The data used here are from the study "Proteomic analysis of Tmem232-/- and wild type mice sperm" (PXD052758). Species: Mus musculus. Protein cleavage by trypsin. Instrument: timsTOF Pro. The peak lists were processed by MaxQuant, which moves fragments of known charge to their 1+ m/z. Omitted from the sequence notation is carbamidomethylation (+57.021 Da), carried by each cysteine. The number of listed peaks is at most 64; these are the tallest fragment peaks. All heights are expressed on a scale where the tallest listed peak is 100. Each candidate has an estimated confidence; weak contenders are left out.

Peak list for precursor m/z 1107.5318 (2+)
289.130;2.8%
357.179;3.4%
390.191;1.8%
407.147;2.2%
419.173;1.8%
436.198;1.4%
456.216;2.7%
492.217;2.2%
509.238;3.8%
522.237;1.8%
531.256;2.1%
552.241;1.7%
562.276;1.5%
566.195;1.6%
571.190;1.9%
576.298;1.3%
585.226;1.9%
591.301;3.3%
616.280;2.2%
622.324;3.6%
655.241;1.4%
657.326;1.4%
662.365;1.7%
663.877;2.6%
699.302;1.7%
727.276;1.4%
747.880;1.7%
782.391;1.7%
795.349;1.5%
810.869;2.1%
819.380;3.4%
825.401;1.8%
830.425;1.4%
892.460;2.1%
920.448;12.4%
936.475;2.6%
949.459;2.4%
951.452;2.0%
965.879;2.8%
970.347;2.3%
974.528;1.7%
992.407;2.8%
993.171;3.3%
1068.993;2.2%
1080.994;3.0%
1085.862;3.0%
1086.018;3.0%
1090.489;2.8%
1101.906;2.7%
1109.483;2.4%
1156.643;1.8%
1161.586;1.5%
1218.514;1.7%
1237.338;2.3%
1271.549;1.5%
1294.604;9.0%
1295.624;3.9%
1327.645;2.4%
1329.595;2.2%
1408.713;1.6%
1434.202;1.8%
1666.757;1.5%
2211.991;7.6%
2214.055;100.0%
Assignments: y4 = 509.238 | y5 = 622.324 | y11 = 1294.604 | b2 = 289.130 | b3 = 436.198 | b7 = 920.448 | y4-NH3 = 492.217 | b3-NH3 = 419.173
Top candidate: KCFIEEIPDETMVIGNYR - 90%
Intensity explained: 14%
Bonds covered: 5 of 17
Precursor neutral mass: 2213.049 Da